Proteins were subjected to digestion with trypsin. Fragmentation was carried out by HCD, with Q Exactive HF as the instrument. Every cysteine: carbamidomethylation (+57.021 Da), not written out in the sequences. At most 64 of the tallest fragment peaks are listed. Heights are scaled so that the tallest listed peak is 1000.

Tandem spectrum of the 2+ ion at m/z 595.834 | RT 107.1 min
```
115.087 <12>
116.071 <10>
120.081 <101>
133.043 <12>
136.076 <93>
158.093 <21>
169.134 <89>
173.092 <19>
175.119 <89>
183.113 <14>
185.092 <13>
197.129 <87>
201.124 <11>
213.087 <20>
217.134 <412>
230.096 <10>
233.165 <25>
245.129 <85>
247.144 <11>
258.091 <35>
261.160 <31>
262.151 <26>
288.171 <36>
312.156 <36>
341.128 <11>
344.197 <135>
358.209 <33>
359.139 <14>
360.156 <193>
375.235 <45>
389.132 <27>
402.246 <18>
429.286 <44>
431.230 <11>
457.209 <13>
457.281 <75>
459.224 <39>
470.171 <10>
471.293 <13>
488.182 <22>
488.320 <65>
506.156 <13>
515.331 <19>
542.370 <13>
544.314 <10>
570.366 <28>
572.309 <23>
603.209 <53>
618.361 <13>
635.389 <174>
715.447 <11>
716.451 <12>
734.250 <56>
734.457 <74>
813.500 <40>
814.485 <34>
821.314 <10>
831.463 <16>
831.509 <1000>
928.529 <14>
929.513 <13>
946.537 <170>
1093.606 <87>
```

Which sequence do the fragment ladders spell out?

The precursor's neutral mass is 1189.653 Da, given m/z 595.834 and charge 2+.

With water plus a proton (19.018) as the starting point, the y ladder from the C-terminus reads:
y1 175.119: +156.101 = R
y2 262.151: +87.032 = S
y3 375.235: +113.084 = L/I
y4 488.320: +113.085 = L/I
y5 635.389: +147.069 = F
y6 734.457: +99.068 = V
y7 831.509: +97.052 = P
y8 946.537: +115.028 = D
y9 1093.606: +147.069 = F
MH+ exceeds the last y ion by 97.05, corresponding to P

The b series goes from the N-terminus, and its starting value is a proton (1.007):
b2 245.129: +244.122 = a gap (could be F + P, or L/I + M, in either order)
b3 360.156: +115.027 = D
b4 457.209: +97.053 = P
b? 929.513: +472.304 = a gap of unknown composition
Delta mass, final b ion to full peptide (MH+ minus water): 243.14 = a gap (could be D + K, or R + S, in either order)

The peptide assignment is PFDPVFILSR, for which the calculated mass is 1189.650 Da. The ladders do not distinguish L from I.

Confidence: very high, 99%
Annotation: y7 (831.509); a2 (217.134); b3 (360.156); y5 (635.389); y8 (946.537); int(PVF) (344.197); Imm-F (120.081); int(PV-28) (169.134); y1 (175.119); y9 (1093.606); int(PV) (197.129); b2 (245.129); int(PVFI) (457.281); y6 (734.457); y4 (488.320); y3 (375.235); y7-18 (813.500); int(FDPV) (459.224); int(DPV) (312.156); y7-17 (814.485); y3-17 (358.209); int(FI) (261.160); int(PVFIL) (570.366); y2 (262.151); int(FI-28) (233.165); y1-17 (158.093); int(DP) (213.087); int(LS-18) (183.113); y8-18 (928.529); y4-17 (471.293); y5-17 (618.361); b8 (929.513); int(DP-28) (185.092); b4 (457.209); y6-18 (716.451); int(VF) (247.144); int(LS) (201.124)